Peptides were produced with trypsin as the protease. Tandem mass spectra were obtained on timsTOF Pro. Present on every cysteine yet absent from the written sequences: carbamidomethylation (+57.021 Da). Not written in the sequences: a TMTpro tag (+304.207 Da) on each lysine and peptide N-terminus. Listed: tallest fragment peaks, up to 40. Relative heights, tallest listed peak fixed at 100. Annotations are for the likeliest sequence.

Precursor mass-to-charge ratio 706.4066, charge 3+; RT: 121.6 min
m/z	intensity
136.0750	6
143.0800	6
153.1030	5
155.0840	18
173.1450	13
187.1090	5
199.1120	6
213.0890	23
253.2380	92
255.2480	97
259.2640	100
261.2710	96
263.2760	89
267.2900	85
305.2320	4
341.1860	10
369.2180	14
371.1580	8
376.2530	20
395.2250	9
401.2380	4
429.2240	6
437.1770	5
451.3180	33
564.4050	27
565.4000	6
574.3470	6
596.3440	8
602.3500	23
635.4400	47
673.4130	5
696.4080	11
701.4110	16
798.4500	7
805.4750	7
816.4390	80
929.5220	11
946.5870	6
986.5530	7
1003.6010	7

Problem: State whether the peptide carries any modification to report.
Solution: No modification to report.

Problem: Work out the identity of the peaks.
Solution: 451.3180 (y1 +K) | 564.4050 (y2 +L) | 635.4400 (y3 +A) | 946.5870 (y6 +PDV) | 1003.6010 (y7 +G) | 376.2530 (b1 +A) | 602.3500 (b3 +PE) | 701.4110 (b4 +V) | 816.4390 (b5 +D) | 929.5220 (b6 +I) | 986.5530 (b7 +G) | 574.3470 (a3)

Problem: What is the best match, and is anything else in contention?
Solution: APEVDIGGAGPDVALK
Confidence in the match: 99%

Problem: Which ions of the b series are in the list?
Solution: b1, b3, b4, b5, b6 and b7.

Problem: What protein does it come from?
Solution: Neuroblast differentiation-associated protein AHNAK isoform X20 (Ahnak, A0A9J7GVT0), residues 4737 to 4752 (shared; other genes: 1).

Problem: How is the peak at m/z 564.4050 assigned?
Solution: What appears at m/z 564.4050 is y2, namely the last 2 residues (LK), charge 1+.

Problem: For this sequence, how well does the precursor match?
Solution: The theoretical value, m/z 706.4081, yields a relative error of -2.1 ppm.